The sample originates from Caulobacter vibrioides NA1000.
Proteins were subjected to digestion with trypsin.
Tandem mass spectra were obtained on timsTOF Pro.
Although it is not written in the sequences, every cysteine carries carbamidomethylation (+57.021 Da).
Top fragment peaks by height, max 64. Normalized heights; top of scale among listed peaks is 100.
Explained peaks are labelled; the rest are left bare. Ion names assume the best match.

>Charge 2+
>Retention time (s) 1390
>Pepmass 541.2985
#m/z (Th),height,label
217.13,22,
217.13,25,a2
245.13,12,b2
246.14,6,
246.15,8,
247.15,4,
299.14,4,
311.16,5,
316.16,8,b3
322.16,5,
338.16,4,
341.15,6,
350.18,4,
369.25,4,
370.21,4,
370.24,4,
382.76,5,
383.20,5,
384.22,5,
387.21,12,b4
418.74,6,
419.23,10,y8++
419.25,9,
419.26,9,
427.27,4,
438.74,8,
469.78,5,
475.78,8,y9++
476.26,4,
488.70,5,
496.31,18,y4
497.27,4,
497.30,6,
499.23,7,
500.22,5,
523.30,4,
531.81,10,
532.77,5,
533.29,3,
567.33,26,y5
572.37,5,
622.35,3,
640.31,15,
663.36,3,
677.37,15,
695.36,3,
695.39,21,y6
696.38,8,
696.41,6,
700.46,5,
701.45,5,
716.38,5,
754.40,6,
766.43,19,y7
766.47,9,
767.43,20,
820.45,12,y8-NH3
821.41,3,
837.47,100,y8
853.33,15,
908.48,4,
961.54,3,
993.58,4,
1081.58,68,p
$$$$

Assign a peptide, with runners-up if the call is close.
1) MIAAQALAHR (prob. 0.99)

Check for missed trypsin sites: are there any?
Zero missed sites.

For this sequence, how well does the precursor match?
The m/z should be 541.3004 in theory, so the error is -3.5 ppm.